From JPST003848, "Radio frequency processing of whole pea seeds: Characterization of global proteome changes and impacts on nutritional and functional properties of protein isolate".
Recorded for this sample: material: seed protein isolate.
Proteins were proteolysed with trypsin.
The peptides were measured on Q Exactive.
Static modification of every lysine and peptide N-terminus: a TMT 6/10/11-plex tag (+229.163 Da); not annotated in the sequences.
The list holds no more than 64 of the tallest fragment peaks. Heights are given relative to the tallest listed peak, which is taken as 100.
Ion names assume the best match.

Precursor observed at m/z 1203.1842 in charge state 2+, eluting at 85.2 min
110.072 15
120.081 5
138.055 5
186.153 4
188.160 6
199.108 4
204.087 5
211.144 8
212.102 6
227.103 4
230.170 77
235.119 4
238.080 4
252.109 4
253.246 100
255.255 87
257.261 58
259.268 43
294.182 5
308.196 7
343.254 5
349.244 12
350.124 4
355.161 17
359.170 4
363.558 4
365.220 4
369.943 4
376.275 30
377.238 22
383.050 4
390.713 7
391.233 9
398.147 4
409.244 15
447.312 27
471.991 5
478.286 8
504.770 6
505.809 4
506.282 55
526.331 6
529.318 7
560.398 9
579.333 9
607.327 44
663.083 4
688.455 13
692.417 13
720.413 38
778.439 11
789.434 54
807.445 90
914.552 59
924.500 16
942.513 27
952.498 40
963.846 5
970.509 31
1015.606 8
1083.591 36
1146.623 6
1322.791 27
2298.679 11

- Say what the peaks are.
  120.08 is immonium F; 199.11 is int. TP; 211.14 is int. LP; 227.10 is int. PE; 230.17 is intact tag; 308.20 is int. LPP; 349.24 is a(1); 355.16 is int. PEQ; 376.28 is y(1); 377.24 is b(1); 409.24 is int. PPLT; 447.31 is y(2); 478.29 is a(2); 506.28 is b(2); 560.40 is y(3); 579.33 is a(3); 607.33 is b(3); 688.46 is y(4); 692.42 is a(4); 720.41 is b(4); 789.43 is b(5)-18; 807.45 is b(5); 914.55 is y(6); 942.51 is a(6); 952.50 is b(6)-18; 970.51 is b(6); 1015.61 is y(7); 1083.59 is b(7); 1322.79 is y(10)

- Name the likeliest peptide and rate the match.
  1) FETLSYLPPLTPEQLAK | 90%